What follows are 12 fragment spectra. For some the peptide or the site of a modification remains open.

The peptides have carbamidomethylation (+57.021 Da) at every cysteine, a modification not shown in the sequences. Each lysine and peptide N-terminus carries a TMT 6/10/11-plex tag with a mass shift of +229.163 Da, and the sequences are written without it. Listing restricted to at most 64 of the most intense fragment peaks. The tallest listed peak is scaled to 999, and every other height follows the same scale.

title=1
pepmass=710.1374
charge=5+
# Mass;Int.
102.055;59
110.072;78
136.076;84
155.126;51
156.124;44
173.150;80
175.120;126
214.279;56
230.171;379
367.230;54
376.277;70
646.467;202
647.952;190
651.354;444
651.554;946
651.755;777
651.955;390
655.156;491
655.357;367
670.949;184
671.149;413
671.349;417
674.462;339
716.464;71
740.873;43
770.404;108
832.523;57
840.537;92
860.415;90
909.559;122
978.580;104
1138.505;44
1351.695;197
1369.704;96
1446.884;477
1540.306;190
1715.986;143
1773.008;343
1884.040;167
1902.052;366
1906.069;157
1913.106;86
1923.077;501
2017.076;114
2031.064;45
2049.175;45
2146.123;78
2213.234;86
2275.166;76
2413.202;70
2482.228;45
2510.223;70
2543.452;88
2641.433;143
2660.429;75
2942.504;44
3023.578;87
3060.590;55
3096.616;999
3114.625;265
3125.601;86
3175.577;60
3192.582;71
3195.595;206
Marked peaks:
102.055 → immonium E
175.120 → y(1)+
230.171 → intact tag
646.467 → a(2)+
674.462 → b(2)+
832.523 → y(5)+
840.537 → b(4)-H3PO4+
1446.884 → y(8)+
1715.986 → y(11)+
1773.008 → y(12)+
1884.040 → y(13)-H2O+
1902.052 → y(13)+
2017.076 → y(14)+
2146.123 → y(15)+
2275.166 → y(16)+
Putative peptide: SKPS[Phospho]S[Phospho]S[Phospho]EEDEGPGDKQEKATQR
Confidence: 0.90
PTMs: phosphorylation on S4, phosphorylation on S5 and phosphorylation on S6
Theoretical neutral mass: 3545.6501 Da
Measured neutral mass: 3545.651 Da

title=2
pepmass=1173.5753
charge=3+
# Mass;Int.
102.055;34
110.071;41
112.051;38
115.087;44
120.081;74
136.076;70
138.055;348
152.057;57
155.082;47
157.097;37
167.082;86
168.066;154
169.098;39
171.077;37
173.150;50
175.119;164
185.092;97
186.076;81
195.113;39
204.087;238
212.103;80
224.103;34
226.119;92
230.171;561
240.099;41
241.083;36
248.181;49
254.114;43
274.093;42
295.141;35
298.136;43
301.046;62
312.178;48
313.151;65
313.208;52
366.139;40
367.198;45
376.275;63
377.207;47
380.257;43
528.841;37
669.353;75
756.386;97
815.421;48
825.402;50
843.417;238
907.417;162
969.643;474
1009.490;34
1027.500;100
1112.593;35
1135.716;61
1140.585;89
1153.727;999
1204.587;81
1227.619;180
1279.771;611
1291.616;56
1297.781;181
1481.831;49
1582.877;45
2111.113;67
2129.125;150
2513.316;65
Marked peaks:
120.081 → immonium F
157.097 → internal-SP-CO
167.082 → internal-SP-H2O
175.119 → y(1)+
185.092 → internal-SP
212.103 → internal-PN
230.171 → intact tag
295.141 → internal-PNT-H2O
313.151 → internal-PNT
377.207 → b(1)+
380.257 → y(5)++
528.841 → y(8)++
669.353 → b(4)-CH4SO+
756.386 → b(5)-CH4SO+
843.417 → b(6)-CH4SO+
907.417 → b(6)+
969.643 → y(7)+
1027.500 → b(8)-CH4SO+
1135.716 → y(9)-H2O+
1140.585 → precursor-H3PO4+++
1153.727 → y(9)+
1204.587 → b(9)+
1227.619 → b(10)-CH4SO+
1279.771 → y(11)-H3PO4+
1291.616 → b(10)+
1481.831 → y(13)-H3PO4+
1582.877 → y(14)-H3PO4+
2129.125 → y(19)-H3PO4+
2513.316 → y(23)-H3PO4+
Putative peptide: M[Oxidation]QNNSSPSISPNTSFTSDGS[Phospho]PSPLGGIKR via the M+1 peak
Confidence: 0.70
Runners-up: M[Oxidation]QNNSSPSISPNTSFTS[Phospho]DGSPSPLGGIKR via the M+1 peak [0.15]
The fragments leave the site open.
Measured neutral mass: 3517.704 Da (M+1 peak)

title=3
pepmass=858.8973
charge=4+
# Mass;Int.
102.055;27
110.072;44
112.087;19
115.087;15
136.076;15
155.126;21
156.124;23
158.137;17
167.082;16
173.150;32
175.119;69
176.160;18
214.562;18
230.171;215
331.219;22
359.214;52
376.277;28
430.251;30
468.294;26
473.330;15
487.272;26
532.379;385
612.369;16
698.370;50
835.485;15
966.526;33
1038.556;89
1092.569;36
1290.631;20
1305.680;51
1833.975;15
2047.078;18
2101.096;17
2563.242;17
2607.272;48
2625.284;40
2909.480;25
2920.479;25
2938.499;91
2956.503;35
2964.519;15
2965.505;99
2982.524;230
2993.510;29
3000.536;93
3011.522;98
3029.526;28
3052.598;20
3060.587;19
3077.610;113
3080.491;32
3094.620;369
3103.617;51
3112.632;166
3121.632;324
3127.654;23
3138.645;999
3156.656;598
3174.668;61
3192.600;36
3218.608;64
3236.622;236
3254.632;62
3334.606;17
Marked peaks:
102.055 → immonium E
112.087 → immonium R-NH3
175.119 → y(1)+
230.171 → intact tag
331.219 → a(1)+
359.214 → b(1)+
430.251 → b(2)+
487.272 → b(3)+
532.379 → y(2)+
698.370 → b(5)+
835.485 → y(5)+
966.526 → y(6)+
1038.556 → b(8)+
1092.569 → y(8)-H3PO4+
1305.680 → b(11)-H3PO4+
Putative peptide: EAGPNPSRPTS[Phospho]WKS[Phospho]EGS[Phospho]MSTDKR
Confidence: 0.65
Runners-up: EAGPNPSRPT[Phospho]SWKS[Phospho]EGS[Phospho]MSTDKR [0.25]
The fragments leave the site open.
Measured neutral mass: 3431.560 Da

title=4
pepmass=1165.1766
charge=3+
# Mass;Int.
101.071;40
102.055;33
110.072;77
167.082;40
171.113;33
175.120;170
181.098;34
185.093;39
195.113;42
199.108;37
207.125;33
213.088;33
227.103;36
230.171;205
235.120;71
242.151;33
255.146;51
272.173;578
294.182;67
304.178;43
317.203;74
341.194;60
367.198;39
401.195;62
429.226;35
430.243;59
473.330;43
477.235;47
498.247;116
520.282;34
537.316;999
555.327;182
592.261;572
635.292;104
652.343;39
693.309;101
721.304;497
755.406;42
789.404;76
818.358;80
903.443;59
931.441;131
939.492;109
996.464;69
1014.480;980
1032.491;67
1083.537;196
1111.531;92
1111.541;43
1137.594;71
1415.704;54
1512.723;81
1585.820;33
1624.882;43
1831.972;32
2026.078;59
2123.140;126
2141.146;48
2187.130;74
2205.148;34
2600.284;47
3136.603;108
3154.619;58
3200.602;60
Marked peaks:
101.071 → immonium Q
102.055 → immonium E
110.072 → immonium H
171.113 → internal-TP-CO
175.120 → y(1)+
181.098 → internal-TP-H2O
185.093 → internal-DP-CO
195.113 → internal-PP
199.108 → internal-TP
207.125 → internal-PH-CO
213.088 → internal-DP
227.103 → internal-EP
230.171 → intact tag
235.120 → internal-PH
242.151 → internal-LQ
255.146 → y(2)-NH3+
272.173 → y(2)+
317.203 → b(1)+
341.194 → y(3)-H3PO4+
429.226 → internal-PPPH
477.235 → b(2)+
537.316 → y(5)-H3PO4+
592.261 → b(3)+
635.292 → y(5)+
652.343 → y(6)-H3PO4+
693.309 → a(4)+
721.304 → b(4)+
789.404 → y(7)-H3PO4+
818.358 → b(5)+
903.443 → a(6)+
931.441 → b(6)+
1014.480 → b(7)-H2O+
1032.491 → b(7)+
1111.531 → b(8)-H2O+
Putative peptide: SCDEPLTPPPHS[Phospho]PTS[Phospho]M[Oxidation]LQLIHDPVS[Phospho]PR
Confidence: 0.50
Runners-up: SCDEPLTPPPHS[Phospho]PT[Phospho]SM[Oxidation]LQLIHDPVS[Phospho]PR [0.25]; SCDEPLTPPPHSPT[Phospho]S[Phospho]M[Oxidation]LQLIHDPVS[Phospho]PR [0.05]; SCDEPLT[Phospho]PPPHS[Phospho]PTSM[Oxidation]LQLIHDPVS[Phospho]PR [0.05]
The fragments leave the site open.
Measured neutral mass: 3492.508 Da

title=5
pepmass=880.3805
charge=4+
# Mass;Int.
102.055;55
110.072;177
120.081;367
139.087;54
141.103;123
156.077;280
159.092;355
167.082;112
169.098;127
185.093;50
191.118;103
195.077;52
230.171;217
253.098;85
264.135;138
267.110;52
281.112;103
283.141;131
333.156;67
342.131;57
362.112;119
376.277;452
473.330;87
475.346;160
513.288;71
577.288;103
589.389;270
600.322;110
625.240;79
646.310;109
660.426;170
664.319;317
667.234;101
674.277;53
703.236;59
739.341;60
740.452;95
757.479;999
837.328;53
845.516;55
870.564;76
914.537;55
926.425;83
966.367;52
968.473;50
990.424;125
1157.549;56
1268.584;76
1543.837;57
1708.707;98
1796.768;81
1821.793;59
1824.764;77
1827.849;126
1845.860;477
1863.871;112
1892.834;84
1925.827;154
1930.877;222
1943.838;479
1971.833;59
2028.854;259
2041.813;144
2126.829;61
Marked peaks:
102.055 → immonium E
230.171 → intact tag
283.141 → internal-PAN
342.131 → internal-PDE
362.112 → internal-PPS[Phospho]
376.277 → y(1)+
475.346 → y(2)+
513.288 → b(3)-CH4SO+
577.288 → b(3)+
589.389 → y(3)+
600.322 → b(4)-CH4SO+
646.310 → b(4)-H2O+
660.426 → y(4)+
664.319 → b(4)+
703.236 → internal-PPS[Phospho]PDE
740.452 → y(5)-NH3+
757.479 → y(5)+
870.564 → y(6)+
990.424 → b(7)-H3PO4+
Putative peptide: M[Oxidation]AESPCS[Phospho]PSGQQPPS[Phospho]PPS[Phospho]PDELPANVK
Confidence: 0.45
Runners-up: M[Oxidation]AESPCS[Phospho]PS[Phospho]GQQPPS[Phospho]PPSPDELPANVK [0.25]; M[Oxidation]AESPCS[Phospho]PS[Phospho]GQQPPSPPS[Phospho]PDELPANVK [0.15]
The fragments leave the site open.
Measured neutral mass: 3517.493 Da

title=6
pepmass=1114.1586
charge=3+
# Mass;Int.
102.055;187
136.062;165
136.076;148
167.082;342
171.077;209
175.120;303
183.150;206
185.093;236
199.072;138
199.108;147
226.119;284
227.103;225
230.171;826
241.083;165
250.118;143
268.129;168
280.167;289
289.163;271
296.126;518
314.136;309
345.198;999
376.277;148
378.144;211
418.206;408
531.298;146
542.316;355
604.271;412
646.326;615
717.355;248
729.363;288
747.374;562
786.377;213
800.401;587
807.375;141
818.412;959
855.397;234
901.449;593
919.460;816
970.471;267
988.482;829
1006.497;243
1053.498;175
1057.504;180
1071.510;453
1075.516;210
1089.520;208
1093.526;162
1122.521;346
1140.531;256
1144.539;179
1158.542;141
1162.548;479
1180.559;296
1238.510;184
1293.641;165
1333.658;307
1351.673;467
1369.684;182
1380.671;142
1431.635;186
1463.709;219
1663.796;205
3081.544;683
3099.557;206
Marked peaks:
102.055 → immonium E
167.082 → internal-PS-H2O
185.093 → internal-PS
199.108 → internal-TP
227.103 → internal-EP
230.171 → intact tag
289.163 → y(2)+
296.126 → internal-PSE-H2O
314.136 → internal-PSE
345.198 → b(1)+
378.144 → internal-PLS[Phospho]
418.206 → y(3)+
531.298 → b(3)+
604.271 → y(5)+
646.326 → b(4)+
717.355 → y(6)+
729.363 → b(5)-H2O+
747.374 → b(5)+
786.377 → y(7)-H2O+
800.401 → b(6)-H2O+
818.412 → b(6)+
901.449 → b(7)-H2O+
919.460 → b(7)+
988.482 → b(8)-H3PO4+
1071.510 → y(10)-H2O+
1075.516 → b(9)-H3PO4+
1089.520 → y(10)+
1158.542 → y(11)-H3PO4+
1162.548 → b(10)-H3PO4+
1238.510 → y(11)-H2O+
1463.709 → b(13)-H3PO4+
Putative peptide: N[Deamidated]SVDTATS[Phospho]SSLSTPSEPLS[Phospho]PTSSLGEERN
Confidence: 0.90
PTMs: deamidation on N1, phosphorylation on S8 and phosphorylation on S19
Theoretical neutral mass: 3339.4483 Da
Measured neutral mass: 3339.454 Da

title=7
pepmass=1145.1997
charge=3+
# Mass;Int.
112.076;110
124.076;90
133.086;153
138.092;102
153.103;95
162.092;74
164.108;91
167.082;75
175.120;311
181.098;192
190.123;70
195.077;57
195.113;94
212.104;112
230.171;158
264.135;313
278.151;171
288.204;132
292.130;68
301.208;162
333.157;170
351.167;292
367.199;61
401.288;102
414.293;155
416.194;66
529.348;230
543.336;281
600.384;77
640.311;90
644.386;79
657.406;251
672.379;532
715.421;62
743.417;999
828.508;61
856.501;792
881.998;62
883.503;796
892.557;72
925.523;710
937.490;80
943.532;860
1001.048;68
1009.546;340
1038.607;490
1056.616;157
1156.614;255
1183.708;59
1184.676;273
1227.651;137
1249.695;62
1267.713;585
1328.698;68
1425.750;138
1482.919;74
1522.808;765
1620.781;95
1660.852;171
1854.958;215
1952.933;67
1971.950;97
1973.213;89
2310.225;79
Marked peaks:
175.120 → y(1)+
195.113 → internal-PP
230.171 → intact tag
288.204 → y(2)+
301.208 → b(1)+
367.199 → internal-PPTA
401.288 → y(3)+
414.293 → b(2)+
529.348 → y(5)+
543.336 → b(3)+
600.384 → y(6)+
644.386 → a(4)+
657.406 → y(7)+
672.379 → b(4)+
715.421 → a(5)+
743.417 → b(5)+
828.508 → a(6)+
856.501 → b(6)+
883.503 → y(9)+
925.523 → b(7)-H2O+
943.532 → b(7)+
1009.546 → y(11)-H3PO4+
1038.607 → b(8)-H2O+
1056.616 → b(8)+
1156.614 → y(12)-H3PO4+
1184.676 → b(9)+
1227.651 → y(13)-H3PO4+
1267.713 → b(10)-H3PO4+
1328.698 → y(14)-H3PO4+
1425.750 → y(15)-H3PO4+
1522.808 → y(16)-H3PO4+
1620.781 → y(16)+
Putative peptide: ALEEALSIQT[Phospho]PPSS[Phospho]PPTAFGS[Phospho]PEGAGALLR
Confidence: 0.85
Runners-up: ALEEALSIQT[Phospho]PPS[Phospho]SPPTAFGS[Phospho]PEGAGALLR [0.10]
The fragments leave the site open.
PTMs: phosphorylation on T10, phosphorylation on S14 and phosphorylation on S21
Theoretical neutral mass: 3432.5859 Da
Measured neutral mass: 3432.577 Da

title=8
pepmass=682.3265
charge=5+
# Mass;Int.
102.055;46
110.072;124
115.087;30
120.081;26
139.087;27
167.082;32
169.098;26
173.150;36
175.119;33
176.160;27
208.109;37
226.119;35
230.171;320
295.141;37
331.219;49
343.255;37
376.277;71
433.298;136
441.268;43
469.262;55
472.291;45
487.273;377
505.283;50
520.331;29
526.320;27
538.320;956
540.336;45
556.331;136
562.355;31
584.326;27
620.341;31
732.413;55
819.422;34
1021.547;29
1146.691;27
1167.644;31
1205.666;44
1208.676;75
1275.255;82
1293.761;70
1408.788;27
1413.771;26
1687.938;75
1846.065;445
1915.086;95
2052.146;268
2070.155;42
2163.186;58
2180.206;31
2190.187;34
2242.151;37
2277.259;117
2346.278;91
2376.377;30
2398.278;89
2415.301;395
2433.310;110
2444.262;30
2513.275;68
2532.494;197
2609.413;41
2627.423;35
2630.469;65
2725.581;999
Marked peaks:
110.072 → immonium H
120.081 → immonium F
230.171 → intact tag
331.219 → b(1)+
376.277 → y(1)+
433.298 → y(2)+
487.273 → b(3)-H2O+
505.283 → b(3)+
562.355 → internal-FGK
584.326 → b(4)-H2O+
732.413 → y(5)+
1146.691 → y(7)+
1293.761 → y(8)+
1408.788 → y(9)+
1846.065 → y(13)+
1915.086 → y(14)-H3PO4+
2052.146 → y(15)-H3PO4+
2180.206 → y(16)-H3PO4+
2277.259 → y(17)-H3PO4+
2444.262 → y(18)-H3PO4+
Putative peptide: TSSPPS[Phospho]S[Phospho]PQHS[Phospho]PALRDFGKPSDGK
Confidence: 0.70
Runners-up: TSS[Phospho]PPSS[Phospho]PQHS[Phospho]PALRDFGKPSDGK [0.20]; TS[Phospho]SPPSS[Phospho]PQHS[Phospho]PALRDFGKPSDGK [0.05]
The fragments leave the site open.
Measured neutral mass: 3406.596 Da

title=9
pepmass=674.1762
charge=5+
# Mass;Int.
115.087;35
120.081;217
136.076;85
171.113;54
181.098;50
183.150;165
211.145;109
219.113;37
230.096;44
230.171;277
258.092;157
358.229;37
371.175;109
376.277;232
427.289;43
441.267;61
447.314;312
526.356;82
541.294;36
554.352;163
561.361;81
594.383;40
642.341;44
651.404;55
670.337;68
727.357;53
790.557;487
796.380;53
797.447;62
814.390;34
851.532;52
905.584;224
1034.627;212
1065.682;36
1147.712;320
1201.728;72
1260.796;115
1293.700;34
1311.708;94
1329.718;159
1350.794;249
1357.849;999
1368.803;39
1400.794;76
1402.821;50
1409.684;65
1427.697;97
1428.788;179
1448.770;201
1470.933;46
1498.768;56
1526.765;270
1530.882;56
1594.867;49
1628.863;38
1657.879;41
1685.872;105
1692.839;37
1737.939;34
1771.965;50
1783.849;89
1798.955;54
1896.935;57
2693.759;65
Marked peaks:
183.150 → internal-LP-CO
211.145 → internal-LP
230.096 → internal-PC-CO
230.171 → intact tag
258.092 → internal-PC
358.229 → b(1)+
371.175 → internal-PCI
376.277 → y(1)+
541.294 → b(3)-H3PO4+
670.337 → b(4)-H3PO4+
727.357 → b(5)-H3PO4+
790.557 → y(3)+
814.390 → b(6)-H3PO4+
905.584 → y(4)+
1034.627 → y(5)+
1147.712 → y(6)+
1260.796 → y(7)+
1329.718 → b(9)-H3PO4+
1357.849 → y(8)+
1409.684 → b(9)-H2O+
1427.697 → b(9)+
1428.788 → b(10)-H3PO4+
1470.933 → y(9)+
1498.768 → a(10)+
1526.765 → b(10)+
1685.872 → b(12)-H3PO4+
1783.849 → b(12)+
1798.955 → b(13)-H3PO4+
1896.935 → b(13)+
Putative peptide: QNS[Phospho]EGSASKVPCILPIIEN[Deamidated]GKK
Confidence: 0.90
PTMs: phosphorylation on S3 and deamidation on N19
Theoretical neutral mass: 3365.8441 Da
Measured neutral mass: 3365.845 Da

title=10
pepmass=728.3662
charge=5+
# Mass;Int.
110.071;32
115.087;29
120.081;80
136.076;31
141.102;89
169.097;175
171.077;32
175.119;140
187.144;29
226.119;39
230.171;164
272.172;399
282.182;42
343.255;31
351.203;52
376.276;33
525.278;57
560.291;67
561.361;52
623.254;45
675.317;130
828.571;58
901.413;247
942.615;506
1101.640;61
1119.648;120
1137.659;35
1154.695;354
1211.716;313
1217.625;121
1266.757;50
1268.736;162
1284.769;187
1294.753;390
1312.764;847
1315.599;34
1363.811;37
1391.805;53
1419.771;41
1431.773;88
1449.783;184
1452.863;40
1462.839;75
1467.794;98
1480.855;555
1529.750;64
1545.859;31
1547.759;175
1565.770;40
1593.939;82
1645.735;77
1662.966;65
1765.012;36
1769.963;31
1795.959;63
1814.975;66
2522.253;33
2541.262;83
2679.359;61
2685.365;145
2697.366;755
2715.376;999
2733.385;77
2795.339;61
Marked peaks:
120.081 → immonium F
141.102 → internal-PA-CO
169.097 → internal-PA
175.119 → y(1)+
230.171 → intact tag
272.172 → y(2)+
282.182 → internal-PAL
525.278 → y(5)-H3PO4+
623.254 → y(5)+
828.571 → b(4)+
942.615 → b(5)+
1137.659 → b(7)-NH3+
1154.695 → b(7)+
1211.716 → b(8)+
1217.625 → y(9)-H3PO4+
1284.769 → a(9)+
1294.753 → b(9)-H2O+
1312.764 → b(9)+
1315.599 → y(9)+
1391.805 → b(10)-H2O+
1452.863 → a(11)+
1462.839 → b(11)-H2O+
1480.855 → b(11)+
1565.770 → y(13)-H3PO4+
1593.939 → b(12)+
1645.735 → y(13)-H2O+
1662.966 → b(13)-H3PO4+
Putative peptide: AKGLNPDGTPALS[Phospho]TLGGFSPAS[Phospho]KPSS[Phospho]PR
Confidence: 0.35
Runners-up: AKGLNPDGTPALSTLGGFS[Phospho]PAS[Phospho]KPSS[Phospho]PR [0.25]; AKGLNPDGTPALST[Phospho]LGGFSPAS[Phospho]KPSS[Phospho]PR [0.10]; AKGLNPDGTPALS[Phospho]TLGGFS[Phospho]PASKPSS[Phospho]PR [0.10]
The fragments leave the site open.
Measured neutral mass: 3636.795 Da

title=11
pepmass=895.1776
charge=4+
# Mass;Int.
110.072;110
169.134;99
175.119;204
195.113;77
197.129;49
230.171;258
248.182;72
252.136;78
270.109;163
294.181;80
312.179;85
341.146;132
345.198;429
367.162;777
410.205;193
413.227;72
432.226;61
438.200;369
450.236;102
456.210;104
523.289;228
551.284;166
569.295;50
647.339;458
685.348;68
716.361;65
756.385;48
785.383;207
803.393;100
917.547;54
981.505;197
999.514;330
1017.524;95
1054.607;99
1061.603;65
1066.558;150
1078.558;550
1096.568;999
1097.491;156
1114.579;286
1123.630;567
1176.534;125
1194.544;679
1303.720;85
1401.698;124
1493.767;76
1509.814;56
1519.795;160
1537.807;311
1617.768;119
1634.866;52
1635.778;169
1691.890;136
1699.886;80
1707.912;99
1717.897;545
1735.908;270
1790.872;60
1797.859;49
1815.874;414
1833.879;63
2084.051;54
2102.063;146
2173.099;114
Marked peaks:
110.072 → immonium H
169.134 → internal-PV-CO
175.119 → y(1)+
195.113 → internal-PP
197.129 → internal-PV
230.171 → intact tag
252.136 → internal-PPG
270.109 → internal-PGD
294.181 → internal-PPV
312.179 → y(2)+
341.146 → internal-PGDA
345.198 → b(1)+
367.162 → internal-PPGD
413.227 → y(3)+
438.200 → internal-PPGDA
450.236 → internal-PTPPG
551.284 → internal-PPGDAL
647.339 → y(5)+
716.361 → y(6)-H2O+
803.393 → y(7)-H3PO4+
999.514 → y(9)-H3PO4+
1096.568 → y(10)-H3PO4+
1097.491 → y(9)+
1123.630 → b(6)-H3PO4+
1176.534 → y(10)-H2O+
1194.544 → y(10)+
1401.698 → b(8)-H2O+
1537.807 → b(10)-H3PO4+
1617.768 → b(10)-H2O+
1634.866 → b(11)-H3PO4+
1635.778 → b(10)+
1735.908 → b(12)-H3PO4+
1815.874 → b(12)-H2O+
1833.879 → b(12)+
2102.063 → b(16)-H3PO4+
2173.099 → b(17)-H3PO4+
Putative peptide: N[Deamidated]S[Phospho]QKHSPTSEPTPPGDALPPVS[Phospho]SPHTHR
Confidence: 0.90
PTMs: deamidation on N1, phosphorylation on S2 and phosphorylation on S22
Theoretical neutral mass: 3576.6805 Da
Measured neutral mass: 3576.681 Da

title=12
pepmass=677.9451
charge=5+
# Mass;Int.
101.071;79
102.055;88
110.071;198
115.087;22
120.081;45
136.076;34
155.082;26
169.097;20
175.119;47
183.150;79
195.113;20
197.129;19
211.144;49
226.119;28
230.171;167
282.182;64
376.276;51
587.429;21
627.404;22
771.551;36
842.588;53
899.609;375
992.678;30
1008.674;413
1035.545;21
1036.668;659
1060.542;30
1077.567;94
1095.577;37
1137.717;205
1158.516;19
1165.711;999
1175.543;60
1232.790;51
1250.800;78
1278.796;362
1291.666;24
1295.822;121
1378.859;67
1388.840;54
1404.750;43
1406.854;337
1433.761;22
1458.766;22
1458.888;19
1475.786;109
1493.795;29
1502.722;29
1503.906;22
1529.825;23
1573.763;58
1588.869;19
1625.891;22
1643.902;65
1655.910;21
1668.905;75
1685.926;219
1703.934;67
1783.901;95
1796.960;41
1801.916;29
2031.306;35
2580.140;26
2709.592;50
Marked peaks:
101.071 → immonium Q
102.055 → immonium E
110.071 → immonium H
175.119 → y(1)+
183.150 → internal-PL-CO
211.144 → internal-PL
226.119 → internal-QP
230.171 → intact tag
282.182 → internal-PLA
587.429 → b(1)+
771.551 → b(3)+
842.588 → b(4)+
899.609 → b(5)+
1008.674 → a(6)+
1036.668 → b(6)+
1137.717 → a(7)+
1165.711 → b(7)+
1250.800 → a(8)+
1278.796 → b(8)+
1378.859 → a(9)+
1388.840 → b(9)-H2O+
1406.854 → b(9)+
1503.906 → b(10)+
Putative peptide: KLAAGHELQPLAIVDQRPS[Phospho]S[Phospho]RASS[Phospho]R
Confidence: 0.25
Runners-up: KLAAGHELQPLAIVDQRPSS[Phospho]RAS[Phospho]S[Phospho]R [0.20]; KLAAGHELQPLAIVDQRPS[Phospho]S[Phospho]RAS[Phospho]SR [0.20]; KLAAGHELQPLAIVDQRPS[Phospho]SRAS[Phospho]S[Phospho]R [0.20]
The fragments leave the site open.
Measured neutral mass: 3384.689 Da

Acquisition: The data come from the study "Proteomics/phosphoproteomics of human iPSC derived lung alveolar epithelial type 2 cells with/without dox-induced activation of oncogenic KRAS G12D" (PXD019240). Organism: Homo sapiens. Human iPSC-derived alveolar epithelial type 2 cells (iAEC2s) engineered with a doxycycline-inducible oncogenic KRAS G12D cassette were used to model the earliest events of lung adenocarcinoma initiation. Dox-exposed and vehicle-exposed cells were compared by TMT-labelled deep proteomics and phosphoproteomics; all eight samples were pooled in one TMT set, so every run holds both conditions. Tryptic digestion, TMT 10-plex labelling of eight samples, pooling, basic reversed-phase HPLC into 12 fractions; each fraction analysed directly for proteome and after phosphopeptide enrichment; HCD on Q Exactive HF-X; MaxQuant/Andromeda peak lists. The protein sample was treated with trypsin for digestion. What were the spectra measured on? Q Exactive HF-X. Fragments with a clear isotope pattern were recalculated as singly charged ions.